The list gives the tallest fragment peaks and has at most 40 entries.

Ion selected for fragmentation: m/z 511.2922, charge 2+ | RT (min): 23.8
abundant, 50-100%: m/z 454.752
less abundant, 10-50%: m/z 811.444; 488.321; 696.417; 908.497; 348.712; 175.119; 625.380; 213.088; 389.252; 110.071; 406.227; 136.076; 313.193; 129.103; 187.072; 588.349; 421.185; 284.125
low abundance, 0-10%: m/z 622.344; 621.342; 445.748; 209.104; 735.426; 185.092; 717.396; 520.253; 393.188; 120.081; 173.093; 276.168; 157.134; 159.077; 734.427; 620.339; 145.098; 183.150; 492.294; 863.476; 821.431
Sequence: IPDAHVLTR
Conf.: secure, 99%
PTMs: none
Molecular formula: C45H76N14O13
Calculated mass: 1020.5716 Da
Precursor error: -1.7 ppm
Bonds covered: 8 of 8
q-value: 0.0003
Neutral mass: 1020.570 Da
Order not shown by the fragments: none
Ion assignments: 110.071 = H immonium | 159.077 = internal DA-CO | 175.119 = y1 | 183.150 = a2 | 185.092 = internal PD-CO | 187.072 = internal DA | 209.104 = internal AH | 213.088 = internal PD | 276.168 = y2 | 284.125 = internal PDA | 313.193 = y5 2+ | 348.712 = y6 2+ | 389.252 = y3 | 406.227 = y7 2+ | 421.185 = internal PDAH | 445.748 = y8-H2O 2+ | 454.752 = y8 2+ | 488.321 = y4 | 520.253 = internal PDAHV | 625.380 = y5 | 696.417 = y6 | 811.444 = y7 | 908.497 = y8

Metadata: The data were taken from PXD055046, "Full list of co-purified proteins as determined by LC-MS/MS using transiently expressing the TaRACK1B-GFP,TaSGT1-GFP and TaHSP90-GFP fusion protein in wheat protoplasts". Sample: Triticum aestivum. Recorded for this sample: material: protoplasts; genotype: transient expression of TaSGT1-GFP; treatment: bait TaSGT1-GFP; time: 16 h after transfection; extract: immunoprecipitation eluate. The digest was prepared with trypsin. Fragmentation type: HCD.